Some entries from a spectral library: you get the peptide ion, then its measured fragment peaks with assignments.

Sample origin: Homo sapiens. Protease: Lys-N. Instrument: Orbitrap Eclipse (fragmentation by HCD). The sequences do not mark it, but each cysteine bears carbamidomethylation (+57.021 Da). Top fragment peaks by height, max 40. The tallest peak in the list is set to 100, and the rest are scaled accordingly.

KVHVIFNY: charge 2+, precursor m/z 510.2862
120.080 <60> imm(F)
129.102 <38>
133.061 <11>
136.075 <100> imm(Y)
165.054 <15>
182.080 <23> y1
183.149 <7>
229.031 <15>
237.087 <8>
237.133 <16> int(VH)
258.175 <8>
262.069 <10>
262.118 <10> int(FN)
275.196 <7>
279.097 <13> y2-NH3
296.123 <11> y2
336.202 <6> int(VHV)
350.217 <9> int(HVI)
364.197 <8>
365.230 <13> b3
420.241 <10>
421.757 <9>
436.304 <7> a4
464.297 <21> b4
475.194 <8>
501.279 <12> precursor-H2O++
549.385 <10> a5
560.278 <8>
577.383 <22> b5
587.356 <7>
588.272 <15>
612.316 <7>
684.404 <15>
696.447 <8>
724.447 <13> b6
745.450 <14>
838.489 <9> b7
839.477 <28>
842.503 <34>
955.550 <7>
Posterior probability: 0.99

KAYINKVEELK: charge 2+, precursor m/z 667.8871
129.102 <100> y1-H2O
130.086 <14> y1-NH3
136.076 <18> imm(Y)
146.417 <11>
147.112 <24> y1
166.290 <12>
229.020 <36>
325.543 <13>
388.011 <11>
435.893 <17>
476.287 <20> b4
493.858 <15>
529.873 <15>
568.324 <30> y9++
603.837 <29> y10++
617.346 <18> y5
636.319 <54>
818.986 <14>
859.497 <48> y7
972.574 <21> y8
1053.547 <16>
1135.631 <28> y9
1188.646 <14> b10
1206.677 <28> y10
Posterior probability: 0.99